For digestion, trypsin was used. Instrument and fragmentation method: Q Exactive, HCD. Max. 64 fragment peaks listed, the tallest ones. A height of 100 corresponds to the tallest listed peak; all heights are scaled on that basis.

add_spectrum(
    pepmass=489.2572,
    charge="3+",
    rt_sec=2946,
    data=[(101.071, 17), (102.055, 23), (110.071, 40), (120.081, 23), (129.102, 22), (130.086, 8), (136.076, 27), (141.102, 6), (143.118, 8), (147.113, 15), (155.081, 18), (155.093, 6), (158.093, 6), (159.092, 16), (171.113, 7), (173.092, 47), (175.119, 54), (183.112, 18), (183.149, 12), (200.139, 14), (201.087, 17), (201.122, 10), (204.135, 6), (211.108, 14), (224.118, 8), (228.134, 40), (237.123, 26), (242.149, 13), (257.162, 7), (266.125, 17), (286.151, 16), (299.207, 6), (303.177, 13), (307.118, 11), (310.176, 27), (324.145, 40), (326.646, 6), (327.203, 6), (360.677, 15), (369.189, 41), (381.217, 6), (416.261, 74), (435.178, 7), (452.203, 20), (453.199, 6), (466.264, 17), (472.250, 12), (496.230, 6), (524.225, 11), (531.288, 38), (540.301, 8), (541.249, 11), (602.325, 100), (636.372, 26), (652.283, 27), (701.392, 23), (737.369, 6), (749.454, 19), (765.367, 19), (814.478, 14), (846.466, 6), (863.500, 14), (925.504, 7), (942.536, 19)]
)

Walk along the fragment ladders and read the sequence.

The precursor is at m/z 489.2572, its charge is 3+, and its neutral mass is 1464.750 Da.

Reading the y ions from the C-terminus, with water plus a proton (19.018) as the start:
y1 175.119: +156.101 = R
y2 303.177: +128.058 = Q
y3 416.261: +113.084 = L/I
y4 531.288: +115.027 = D
y5 602.325: +71.037 = A
y6 701.392: +99.067 = V
y7 814.478: +113.086 = L/I
y8 942.536: +128.058 = Q
Difference between MH+ and the last y ion: 523.22 = an unread stretch

Here is the b series, read from the N-terminus and starting from a proton (1.007):
b2 201.087: +200.080 = a gap that fits A + E (order open)
b4 524.225: +323.138 = a gap that fits H + W (order open)
b5 652.283: +128.058 = Q
b6 765.367: +113.084 = L/I

What the steps support is (200.080 Da)(323.138 Da)QLVADLQR; they leave the rest open. L stands for leucine or isoleucine, which have the same mass.

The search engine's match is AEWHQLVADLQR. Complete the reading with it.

200.080 = AE (calculated 200.080)
323.138 = WH (calculated 323.138)
Its calculated mass is 1464.747 Da, and the precursor gives 1464.750.

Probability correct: 99%
What each peak is: immonium Q (101.071), immonium E (102.055), immonium H (110.071), internal-VA-CO (143.118), y1-NH3+ (158.093), immonium W (159.092), internal-VA (171.113), a2+ (173.092), y1+ (175.119), b2+ (201.087), internal-QL (242.149), internal-HQ (266.125), y2-NH3+ (286.151), y2+ (303.177), internal-WH (324.145), b5++ (326.646), y3+ (416.261), internal-WHQ (452.203), a4+ (496.230), b4+ (524.225), y4+ (531.288), y9++ (540.301), y5+ (602.325), b5+ (652.283), y6+ (701.392), a6+ (737.369), b6+ (765.367), y7+ (814.478), y8-NH3+ (925.504), y8+ (942.536)
Likely also present: INLGIGVYK [z=2] - y1+ (147.113), b2+ (228.134), y2+ (310.176), y4+ (466.264), y6+ (636.372), y7+ (749.454), y8+ (863.500)